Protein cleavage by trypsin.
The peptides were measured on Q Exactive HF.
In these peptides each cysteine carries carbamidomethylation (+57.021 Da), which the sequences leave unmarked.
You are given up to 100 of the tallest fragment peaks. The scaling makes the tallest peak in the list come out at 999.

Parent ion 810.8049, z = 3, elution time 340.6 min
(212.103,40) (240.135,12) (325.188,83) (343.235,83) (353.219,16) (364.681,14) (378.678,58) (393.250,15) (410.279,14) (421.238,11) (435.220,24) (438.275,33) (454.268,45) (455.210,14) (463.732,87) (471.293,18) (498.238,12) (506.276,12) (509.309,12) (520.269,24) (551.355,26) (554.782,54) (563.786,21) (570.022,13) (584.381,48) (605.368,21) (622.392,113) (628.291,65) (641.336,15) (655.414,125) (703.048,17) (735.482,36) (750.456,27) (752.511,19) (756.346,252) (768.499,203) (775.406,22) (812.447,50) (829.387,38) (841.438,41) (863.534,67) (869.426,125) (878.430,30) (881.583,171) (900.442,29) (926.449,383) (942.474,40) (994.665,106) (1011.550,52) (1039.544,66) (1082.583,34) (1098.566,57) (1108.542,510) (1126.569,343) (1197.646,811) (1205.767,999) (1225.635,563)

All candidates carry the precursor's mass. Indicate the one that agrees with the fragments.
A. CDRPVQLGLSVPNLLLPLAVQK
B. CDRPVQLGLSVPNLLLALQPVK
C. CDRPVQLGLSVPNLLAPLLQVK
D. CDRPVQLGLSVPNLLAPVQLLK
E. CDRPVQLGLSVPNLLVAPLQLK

The answer is B. The b and y ions that match come to 18 for A, 21 for B, 17 for C, 17 for D and 17 for E.

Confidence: 99%
Labelled peaks: 212.103: int(PN); 325.188: int(PVQ); 343.235: y3; 378.678: b6++; 435.220: b7++; 454.268: y4-NH3; 455.210: b8-NH3++; 463.732: b8++; 471.293: y4; 520.269: b9++; 551.355: int(PNLLL); 554.782: b10-H2O++; 563.786: b10++; 584.381: y5; 622.392: int(PNLLLA); 628.291: b5; 655.414: y6; 756.346: b6; 768.499: y7; 775.406: b14++; 841.438: a7; 869.426: b7; 881.583: y8; 926.449: b8; 994.665: y9; 1039.544: b9; 1098.566: a10; 1108.542: b10-H2O; 1126.569: b10; 1197.646: a11; 1205.767: y11; 1225.635: b11